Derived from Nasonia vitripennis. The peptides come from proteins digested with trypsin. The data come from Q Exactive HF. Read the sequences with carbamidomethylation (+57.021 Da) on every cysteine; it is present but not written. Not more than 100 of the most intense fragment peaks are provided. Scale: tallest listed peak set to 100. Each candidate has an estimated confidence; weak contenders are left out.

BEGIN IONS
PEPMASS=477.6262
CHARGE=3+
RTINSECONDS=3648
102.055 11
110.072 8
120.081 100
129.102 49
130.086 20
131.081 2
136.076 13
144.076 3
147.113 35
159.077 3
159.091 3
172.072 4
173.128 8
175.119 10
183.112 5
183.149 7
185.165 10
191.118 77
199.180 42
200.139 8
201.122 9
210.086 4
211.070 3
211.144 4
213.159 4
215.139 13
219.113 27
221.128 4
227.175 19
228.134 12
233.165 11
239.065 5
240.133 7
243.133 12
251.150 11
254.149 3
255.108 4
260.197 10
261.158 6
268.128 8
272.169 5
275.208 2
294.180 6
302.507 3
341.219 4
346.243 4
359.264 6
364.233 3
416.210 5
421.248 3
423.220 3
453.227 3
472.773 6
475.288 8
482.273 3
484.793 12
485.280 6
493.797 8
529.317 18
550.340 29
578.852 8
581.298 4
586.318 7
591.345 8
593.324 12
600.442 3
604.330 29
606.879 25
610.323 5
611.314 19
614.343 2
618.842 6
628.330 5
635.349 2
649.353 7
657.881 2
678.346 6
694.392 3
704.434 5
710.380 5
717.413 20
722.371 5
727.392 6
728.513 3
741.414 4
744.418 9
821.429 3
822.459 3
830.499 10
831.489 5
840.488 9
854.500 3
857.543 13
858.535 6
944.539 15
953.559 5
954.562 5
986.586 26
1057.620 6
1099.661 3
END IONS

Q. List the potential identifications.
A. AFLIEEQKIVIK
ID confidence: very high
Alternative assignments: none found

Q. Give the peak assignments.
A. 120.081 = imm. F, 191.118 = a2, 129.102 = y1-H2O, 147.113 = y1, 550.340 = y9 2+, 219.113 = b2, 986.586 = y8, 606.879 = y10 2+, 130.086 = y1-NH3, 857.543 = y7, 484.793 = y8-H2O 2+, 102.055 = imm. E, 260.197 = y2, 493.797 = y8 2+, 485.280 = y8-NH3 2+, 359.264 = y3, 600.442 = y5, 1099.661 = y9
Apparently also in the isolation window: DRPLEVEGLEFK, 3+, precursor 477.92. Ions: 294.180 = y2, 423.220 = y3, 482.273 = b4, 593.324 = y5, 611.314 = b5, 710.380 = b6, 722.371 = y6